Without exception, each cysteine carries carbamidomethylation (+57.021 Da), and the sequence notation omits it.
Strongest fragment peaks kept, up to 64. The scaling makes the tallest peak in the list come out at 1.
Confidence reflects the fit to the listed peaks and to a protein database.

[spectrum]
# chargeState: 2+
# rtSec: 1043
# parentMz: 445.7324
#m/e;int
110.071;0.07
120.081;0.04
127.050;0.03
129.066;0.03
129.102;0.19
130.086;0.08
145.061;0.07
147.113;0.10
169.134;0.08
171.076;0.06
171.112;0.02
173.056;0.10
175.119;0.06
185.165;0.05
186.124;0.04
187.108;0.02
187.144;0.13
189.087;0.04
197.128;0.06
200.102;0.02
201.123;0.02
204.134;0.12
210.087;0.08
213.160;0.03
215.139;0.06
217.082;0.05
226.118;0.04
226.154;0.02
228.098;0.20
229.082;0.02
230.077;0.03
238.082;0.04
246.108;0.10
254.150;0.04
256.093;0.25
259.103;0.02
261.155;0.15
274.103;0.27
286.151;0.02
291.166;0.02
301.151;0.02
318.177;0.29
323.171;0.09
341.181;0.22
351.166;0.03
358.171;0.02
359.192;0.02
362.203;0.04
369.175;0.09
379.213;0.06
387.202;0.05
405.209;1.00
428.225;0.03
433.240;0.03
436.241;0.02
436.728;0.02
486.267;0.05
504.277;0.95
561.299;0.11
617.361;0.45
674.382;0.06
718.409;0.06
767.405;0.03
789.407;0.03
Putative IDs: {"DGTLVSGGGK": "99%"}
Modified residues: none | Formula: C36H63N11O15 | Monoisotopic mass: 889.4505 Da | Precursor error: -0.3 ppm | Matched intensity: 74% | Bond coverage: 8 of 9 | From protein: Echinoderm microtubule-associated protein-like 1 (EML1, O00423) | Protein positions: 471-480 | Measured neutral mass: 889.450 Da
Fragment assignments:
m/z 129.102: y1-H2O
m/z 130.086: y1-NH3
m/z 145.061: a2
m/z 147.113: y1
m/z 173.056: b2
m/z 185.165: int. LV-CO
m/z 186.124: y2-H2O
m/z 187.108: y2-NH3
m/z 187.144: int. TL-CO
m/z 197.128: int. TL-H2O
m/z 204.134: y2
m/z 213.160: int. LV
m/z 215.139: int. TL
m/z 246.108: a3
m/z 256.093: b3-H2O
m/z 259.103: int. SGGG
m/z 261.155: y3
m/z 274.103: b3
m/z 301.151: y4-NH3
m/z 318.177: y4
m/z 369.175: b4-H2O
m/z 379.213: y9-H2O 2+
m/z 387.202: y5-H2O
m/z 405.209: y5
m/z 436.728: prec-H2O 2+
m/z 486.267: y6-H2O
m/z 504.277: y6
m/z 617.361: y7
m/z 718.409: y8

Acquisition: The sample under study is from Homo sapiens. Experimental condition: clinical group: histologically normal; time: adult; material: urinary bladder; extract: basic reversed-phase peptide fractionation; method: basic reversed-phase fractionation, LTQ Orbitrap Elite; fraction: 15. The protease here was trypsin. Fragmentation | HCD.